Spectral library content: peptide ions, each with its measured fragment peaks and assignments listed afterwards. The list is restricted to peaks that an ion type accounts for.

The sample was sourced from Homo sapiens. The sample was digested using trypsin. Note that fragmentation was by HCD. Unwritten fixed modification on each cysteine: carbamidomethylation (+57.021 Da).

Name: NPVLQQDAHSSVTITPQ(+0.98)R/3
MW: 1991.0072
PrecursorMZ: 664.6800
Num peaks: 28
169.134 33 int. PV-CO
175.119 75 y1+
195.075 28 b2-NH3+
197.128 25 int. PV
209.104 26 int. AH
212.103 45 b2+
242.150 21 int. LQ
293.161 22 b3-H2O+
294.145 64 b3-NH3+
311.171 75 b3+
401.214 39 y3+
502.263 51 y4+
563.795 27 y10++
615.350 21 y5+
630.304 19 b12-NH3++
711.855 27 y13-H2O++
712.351 53 y13-NH3++
716.394 66 y6+
720.859 29 y13++
775.885 46 y14-H2O++
776.378 75 y14-NH3++
784.886 17 y14++
815.454 22 y7+
832.421 22 y15-H2O++
841.428 100 y15++
890.961 27 y16++
902.496 44 y8+
989.530 84 y9+
Confidence: 90%